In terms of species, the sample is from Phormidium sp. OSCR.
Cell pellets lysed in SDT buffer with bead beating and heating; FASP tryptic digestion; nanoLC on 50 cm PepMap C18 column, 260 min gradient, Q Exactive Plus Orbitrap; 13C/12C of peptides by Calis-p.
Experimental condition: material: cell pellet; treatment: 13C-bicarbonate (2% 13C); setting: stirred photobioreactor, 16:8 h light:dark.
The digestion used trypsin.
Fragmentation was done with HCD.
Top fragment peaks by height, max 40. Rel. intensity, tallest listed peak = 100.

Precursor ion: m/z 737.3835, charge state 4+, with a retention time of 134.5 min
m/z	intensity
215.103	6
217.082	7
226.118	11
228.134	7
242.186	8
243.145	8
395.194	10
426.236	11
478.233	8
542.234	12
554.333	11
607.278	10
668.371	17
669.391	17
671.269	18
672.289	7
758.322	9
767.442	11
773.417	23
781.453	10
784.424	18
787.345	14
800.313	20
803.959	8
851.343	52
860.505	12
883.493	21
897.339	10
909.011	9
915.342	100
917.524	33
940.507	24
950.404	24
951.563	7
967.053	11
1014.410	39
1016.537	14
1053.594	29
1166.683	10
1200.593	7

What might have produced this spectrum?
LKQEGIDVGLINKPTLNVVDEEM[+15.9949]M[+15.9949]TK
Assignment confidence: high

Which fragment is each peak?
{"y3 +M[+15.9949]TK": 395.194, "y4 +M[+15.9949]": 542.234, "y5 +E": 671.269, "y6 +E": 800.313, "y7 +D": 915.342, "y8 +V": 1014.410, "b2 +LK": 242.186, "b6": 669.391, "b7 +D": 784.424, "b8 +V": 883.493, "b9 +G": 940.507, "b10 +L": 1053.594, "b11 +I": 1166.683, "b15^2": 803.959, "b16^2 +L": 860.505, "b17^2 +N": 917.524, "b18^2 +V": 967.053, "y4-CH4SO": 478.233, "y5-CH4SO": 607.278, "y7-CH4SO": 851.343, "y7-H2O": 897.339, "b17-NH3^2": 909.011, "int DV": 215.103, "int IN": 228.134, "int NK": 243.145, "int PTLN": 426.236}

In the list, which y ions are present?
y3, y4, y5, y6, y7 and y8.

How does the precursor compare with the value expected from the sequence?
Theoretical m/z = 737.3845, thus error = -1.4 ppm.

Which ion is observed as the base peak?
The peak at m/z 915.342 is the ion y7, which here means the last 7 residues (DEEMMTK), charge 1+.

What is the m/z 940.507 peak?
The peak at m/z 940.507 belongs to b9, i.e. the first 9 residues (LKQEGIDVG), charge 1+.